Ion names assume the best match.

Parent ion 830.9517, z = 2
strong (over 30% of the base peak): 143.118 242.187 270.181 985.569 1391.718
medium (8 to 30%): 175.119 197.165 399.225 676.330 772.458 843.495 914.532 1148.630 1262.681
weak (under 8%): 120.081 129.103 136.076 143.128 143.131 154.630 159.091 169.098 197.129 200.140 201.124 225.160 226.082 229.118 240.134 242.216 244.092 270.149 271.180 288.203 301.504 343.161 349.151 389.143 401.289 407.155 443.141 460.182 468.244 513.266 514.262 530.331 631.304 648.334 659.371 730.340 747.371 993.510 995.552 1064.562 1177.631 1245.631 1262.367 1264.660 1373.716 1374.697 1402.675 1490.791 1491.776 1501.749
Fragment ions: 175.119 is y1 +R; 288.203 is y2 +L; 401.289 is y3 +I; 530.331 is y4 +E; 659.371 is y5 +E; 772.458 is y6 +L; 843.495 is y7 +A; 914.532 is y8 +A; 985.569 is y9 +A; 1148.630 is y10 +Y; 1262.681 is y11 +N; 1391.718 is y12 +E; 1490.791 is y13 +V; 270.181 is b2 +[Carbamidomethyl]-LV; 399.225 is b3 +E; 513.266 is b4 +N; 676.330 is b5 +Y; 747.371 is b6 +A; 271.180 is y2-NH3; 1374.697 is y12-NH3; 730.340 is b6-NH3; 143.118 is a1; 242.187 is a2; 648.334 is a5; 201.124 is internal VE-CO; 226.082 is internal EN-H2O; 229.118 is internal VE; 244.092 is internal EN; 343.161 is internal VEN; 349.151 is internal NYA; 407.155 is internal ENY; 136.076 is immonium Y
Candidate: [Carbamidomethyl]-LVENYAAALEEILR
ID confidence: likely, 80%
Also possible: other [unlikely, 20%]
Observed mass: 1659.889 Da

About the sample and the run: The sample was prepared from Streptomyces peucetius subsp. caesius. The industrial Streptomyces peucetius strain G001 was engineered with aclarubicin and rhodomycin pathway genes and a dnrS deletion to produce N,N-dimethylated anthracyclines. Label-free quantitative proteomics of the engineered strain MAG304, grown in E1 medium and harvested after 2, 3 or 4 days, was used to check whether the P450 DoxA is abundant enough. Proteolysis: trypsin. Instrument: Q Exactive HF (fragmentation by HCD).